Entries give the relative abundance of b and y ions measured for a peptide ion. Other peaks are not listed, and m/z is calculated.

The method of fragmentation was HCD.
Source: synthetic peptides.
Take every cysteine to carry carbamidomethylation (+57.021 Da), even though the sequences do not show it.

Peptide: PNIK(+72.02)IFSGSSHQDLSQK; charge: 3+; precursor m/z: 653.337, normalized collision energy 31
147.113 (34%) "y1"
212.103 (100%) "b2"
275.171 (6%) "y2"
319.697 (1%) "b5++"
325.187 (31%) "b3"
359.690 (1%) "y6++"
362.203 (20%) "y3"
436.747 (1%) "b7++"
471.736 (9%) "y8++"
475.287 (18%) "y4"
515.252 (7%) "y9++"
525.303 (27%) "b4"
543.762 (8%) "y10++"
587.278 (16%) "y11++"
590.314 (11%) "y5"
620.820 (3%) "b11++"
638.387 (15%) "b5"
660.813 (33%) "y12++"
684.849 (2%) "b12++"
717.355 (23%) "y13++"
718.373 (19%) "y6"
742.362 (15%) "b13++"
785.456 (9%) "b6"
798.904 (3%) "b14++"
817.413 (24%) "y14++"
842.420 (4%) "b15++"
855.432 (9%) "y7"
872.488 (1%) "b7"
873.955 (14%) "y15++"
906.450 (1%) "b16++"
929.509 (1%) "b8"
930.976 (2%) "y16++"
942.464 (9%) "y8"
1016.541 (1%) "b9"
1029.496 (5%) "y9"
1086.517 (12%) "y10"
1103.573 (1%) "b10"
1173.549 (13%) "y11"
1240.632 (1%) "b11"
1320.618 (16%) "y12"
1433.702 (7%) "y13"
1633.818 (1%) "y14"

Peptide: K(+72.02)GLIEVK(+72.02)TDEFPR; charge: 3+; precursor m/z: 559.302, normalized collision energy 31
175.119 (100%) "y1"
258.145 (10%) "b2"
272.172 (22%) "y2"
371.229 (25%) "b3"
419.240 (9%) "y3"
484.313 (2%) "b4"
548.283 (24%) "y4"
613.356 (13%) "b5"
663.310 (25%) "y5"
712.424 (24%) "b6"
751.393 (6%) "b12++"
764.357 (59%) "y6"

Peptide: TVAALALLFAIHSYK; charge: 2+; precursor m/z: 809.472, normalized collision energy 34
147.113 (10%) "y1"
201.123 (3%) "b2"
272.160 (35%) "b3"
343.198 (100%) "b4"
978.541 (37%) "y8"
1275.746 (13%) "y11"
1346.783 (17%) "y12"
1417.820 (5%) "y13"

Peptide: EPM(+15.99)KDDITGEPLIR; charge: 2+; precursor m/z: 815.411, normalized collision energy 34
175.119 (50%) "y1"
227.103 (5%) "b2"
288.203 (8%) "y2"
401.287 (4%) "y3"
498.340 (84%) "y4"
627.382 (7%) "y5"
628.846 (13%) "y11++"
684.404 (52%) "y6"
702.364 (5%) "y12++"
750.890 (14%) "y13++"
785.452 (100%) "y7"
898.536 (48%) "y8"
1013.563 (67%) "y9"
1128.589 (93%) "y10"
1256.684 (27%) "y11"
1403.720 (6%) "y12"